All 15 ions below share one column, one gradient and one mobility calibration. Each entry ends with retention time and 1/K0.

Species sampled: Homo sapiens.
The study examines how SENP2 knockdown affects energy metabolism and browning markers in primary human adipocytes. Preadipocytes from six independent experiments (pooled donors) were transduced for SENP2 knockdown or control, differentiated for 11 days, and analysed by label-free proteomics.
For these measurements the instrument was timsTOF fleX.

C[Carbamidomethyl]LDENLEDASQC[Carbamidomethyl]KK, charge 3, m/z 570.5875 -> 1/K0 0.841, RT 9.7 min
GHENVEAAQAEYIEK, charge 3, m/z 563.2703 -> 1/K0 0.783, RT 11.5 min
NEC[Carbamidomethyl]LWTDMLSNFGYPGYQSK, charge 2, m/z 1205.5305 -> 1/K0 1.259, RT 79.0 min
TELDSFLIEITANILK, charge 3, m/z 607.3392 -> 1/K0 0.886, RT 81.2 min
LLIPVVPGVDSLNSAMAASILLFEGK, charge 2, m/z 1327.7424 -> 1/K0 1.344, RT 81.0 min
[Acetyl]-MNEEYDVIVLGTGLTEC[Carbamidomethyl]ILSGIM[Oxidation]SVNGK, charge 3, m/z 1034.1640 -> 1/K0 1.202, RT 82.9 min
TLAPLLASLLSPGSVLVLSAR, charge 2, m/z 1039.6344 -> 1/K0 1.211, RT 80.7 min
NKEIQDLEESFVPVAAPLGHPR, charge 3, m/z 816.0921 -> 1/K0 1.039, RT 51.0 min
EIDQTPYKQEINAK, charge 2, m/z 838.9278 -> 1/K0 1.038, RT 10.2 min
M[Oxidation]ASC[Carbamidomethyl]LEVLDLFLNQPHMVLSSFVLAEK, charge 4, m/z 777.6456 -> 1/K0 0.986, RT 80.2 min
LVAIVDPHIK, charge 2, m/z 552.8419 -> 1/K0 0.897, RT 23.4 min
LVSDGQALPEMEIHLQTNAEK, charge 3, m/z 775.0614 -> 1/K0 0.929, RT 40.4 min
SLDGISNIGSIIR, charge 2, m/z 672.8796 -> 1/K0 0.931, RT 50.4 min
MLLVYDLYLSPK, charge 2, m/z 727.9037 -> 1/K0 1.027, RT 69.0 min
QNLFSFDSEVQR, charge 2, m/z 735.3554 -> 1/K0 0.983, RT 44.1 min